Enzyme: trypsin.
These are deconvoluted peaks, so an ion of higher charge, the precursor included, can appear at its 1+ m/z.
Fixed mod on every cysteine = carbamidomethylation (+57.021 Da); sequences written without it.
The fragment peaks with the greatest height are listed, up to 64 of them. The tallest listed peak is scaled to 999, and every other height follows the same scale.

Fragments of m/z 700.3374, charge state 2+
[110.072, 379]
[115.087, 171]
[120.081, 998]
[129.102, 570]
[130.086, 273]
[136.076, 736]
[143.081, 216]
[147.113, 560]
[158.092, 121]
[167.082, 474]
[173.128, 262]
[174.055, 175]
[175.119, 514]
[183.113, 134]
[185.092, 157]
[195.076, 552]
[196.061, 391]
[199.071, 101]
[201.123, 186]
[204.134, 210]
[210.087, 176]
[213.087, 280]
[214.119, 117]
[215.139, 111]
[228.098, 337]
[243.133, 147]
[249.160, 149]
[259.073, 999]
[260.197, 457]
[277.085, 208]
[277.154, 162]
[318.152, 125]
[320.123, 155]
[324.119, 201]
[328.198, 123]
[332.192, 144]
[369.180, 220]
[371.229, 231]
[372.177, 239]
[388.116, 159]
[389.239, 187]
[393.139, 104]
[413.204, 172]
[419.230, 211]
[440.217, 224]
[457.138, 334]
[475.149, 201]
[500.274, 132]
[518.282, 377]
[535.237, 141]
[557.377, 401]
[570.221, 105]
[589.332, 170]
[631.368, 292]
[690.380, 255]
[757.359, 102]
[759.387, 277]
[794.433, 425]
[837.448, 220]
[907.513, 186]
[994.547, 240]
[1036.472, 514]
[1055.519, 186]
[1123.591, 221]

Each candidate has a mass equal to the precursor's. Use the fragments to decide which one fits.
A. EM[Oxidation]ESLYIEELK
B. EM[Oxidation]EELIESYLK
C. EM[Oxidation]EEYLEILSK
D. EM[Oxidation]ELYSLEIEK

Option A: EM[Oxidation]ESLYIEELK. Per candidate, the matched b and y ions number 10 for A, 5 for B, 4 for C and 7 for D.

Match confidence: confident
Fragment ions:
  259.073 b2-H2O
  136.076 immonium Y
  129.102 y1-H2O
  147.113 y1
  260.197 y2
  794.433 y6
  518.282 y4
  631.368 y5
  213.087 b2-CH4SO
  130.086 y1-NH3
  994.547 y8
  372.177 internal IEE
  371.229 y3-H2O
  1123.591 y9
  277.085 b2
  475.149 b4-H2O
  389.239 y3
  907.513 y7
  388.116 b3-H2O
  535.237 internal YIEE
  500.274 y4-H2O